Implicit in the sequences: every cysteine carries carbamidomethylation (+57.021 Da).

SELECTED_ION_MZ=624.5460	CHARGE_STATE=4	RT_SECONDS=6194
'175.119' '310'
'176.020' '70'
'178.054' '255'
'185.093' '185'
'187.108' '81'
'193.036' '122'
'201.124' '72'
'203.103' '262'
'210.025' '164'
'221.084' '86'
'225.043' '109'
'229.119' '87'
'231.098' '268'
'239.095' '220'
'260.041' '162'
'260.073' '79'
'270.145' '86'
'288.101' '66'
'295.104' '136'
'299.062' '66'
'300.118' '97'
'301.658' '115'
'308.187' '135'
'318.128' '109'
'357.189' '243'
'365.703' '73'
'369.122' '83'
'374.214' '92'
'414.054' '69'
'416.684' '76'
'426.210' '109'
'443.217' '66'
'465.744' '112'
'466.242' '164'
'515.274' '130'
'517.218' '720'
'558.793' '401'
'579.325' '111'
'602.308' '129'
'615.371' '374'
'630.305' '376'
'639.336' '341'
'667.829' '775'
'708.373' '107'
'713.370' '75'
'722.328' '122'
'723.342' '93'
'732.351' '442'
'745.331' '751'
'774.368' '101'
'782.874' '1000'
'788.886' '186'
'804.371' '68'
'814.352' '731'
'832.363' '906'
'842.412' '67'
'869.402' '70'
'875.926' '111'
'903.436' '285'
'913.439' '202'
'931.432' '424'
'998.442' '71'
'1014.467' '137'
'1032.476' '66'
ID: RAECIDSVTESMSVAEDAAAARR
ID confidence: 99%
Mods: only the fixed ones
Elemental formula: C98H167N33O39S2
Explained intensity: 72%
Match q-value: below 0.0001
Protein match: DUF4460 domain-containing protein (LtaPh_2619800, A0A640KJ79)
Position in protein: 183-205
Residues whose order the peaks leave open: R1-E3, S11-M12, A15-E16, A18-R22
Ions assigned: 175.12 y1, 615.37 y6, 308.19 y6(2+), 365.70 y7(2+), 465.74 y9(2+), 515.27 y10(2+), 558.79 y11(2+), 667.83 y13(2+), 732.35 y14(2+), 782.87 y15(2+), 875.93 y17(2+), 357.19 b3, 517.22 b4, 630.31 b5, 745.33 b6, 832.36 b7, 416.68 b7(2+), 931.43 b8, 1032.48 b9, 713.37 y7-17, 842.41 y8-17, 723.34 y14-18(2+), 814.35 b7-18, 1014.47 b9-18, 602.31 a5, 804.37 a7, 903.44 a8, 187.11 int SV, 201.12 int VT, 203.10 int TE-28, 229.12 int ID, 231.10 int TE, 300.12 int TES-18, 318.13 int TES

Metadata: Organisms in this study: Leishmania tarentolae and Trypanosoma cruzi cruzi. Digestion of the proteins employed trypsin. Spectra from Q Exactive, fragmentation method HCD.